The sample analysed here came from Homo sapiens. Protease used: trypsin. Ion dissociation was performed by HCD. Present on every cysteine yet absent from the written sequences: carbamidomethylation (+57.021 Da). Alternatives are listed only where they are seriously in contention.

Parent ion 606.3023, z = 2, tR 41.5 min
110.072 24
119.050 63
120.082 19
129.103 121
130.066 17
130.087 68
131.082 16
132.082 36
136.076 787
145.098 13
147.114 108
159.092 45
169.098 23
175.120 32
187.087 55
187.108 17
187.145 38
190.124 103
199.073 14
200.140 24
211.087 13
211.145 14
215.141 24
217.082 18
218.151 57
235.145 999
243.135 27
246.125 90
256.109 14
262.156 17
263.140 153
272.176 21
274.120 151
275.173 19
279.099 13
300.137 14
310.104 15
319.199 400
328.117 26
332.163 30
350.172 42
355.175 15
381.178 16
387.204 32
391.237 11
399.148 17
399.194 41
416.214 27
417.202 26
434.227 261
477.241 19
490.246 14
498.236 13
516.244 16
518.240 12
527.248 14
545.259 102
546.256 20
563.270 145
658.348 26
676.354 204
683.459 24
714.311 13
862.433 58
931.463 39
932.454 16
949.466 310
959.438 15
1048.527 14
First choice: YVSWIEN(deam)TAK
Conf.: 0.99
Elemental formula: C56H82N12O18
Monoisotopic mass: 1210.5870 Da
Explained intensity: 85%
Backbone bonds with an ion: 9 of 9
Taxon: Homo sapiens
Order taken from the database: none
Fragment ions: 129.103 [y1-H2O]; 130.087 [y1-NH3]; 136.076 [Y immonium]; 147.114 [y1]; 159.092 [W immonium]; 169.098 [int VS-H2O]; 187.108 [int VS]; 199.073 [int N(deam)T-H2O]; 200.140 [y2-H2O]; 215.141 [int IE-CO]; 217.082 [int N(deam)T]; 218.151 [y2]; 235.145 [a2]; 243.135 [int IE]; 246.125 [int SW-CO]; 256.109 [int SW-H2O]; 263.140 [b2]; 274.120 [int SW]; 319.199 [y3]; 332.163 [b3-H2O]; 350.172 [b3]; 387.204 [int SWI]; 416.214 [y4-H2O]; 417.202 [y4-NH3]; 434.227 [y4]; 516.244 [int SWIE]; 518.240 [b4-H2O]; 545.259 [y5-H2O]; 563.270 [y5]; 658.348 [y6-H2O]; 676.354 [y6]; 862.433 [y7]; 931.463 [y8-H2O]; 949.466 [y8]; 1048.527 [y9]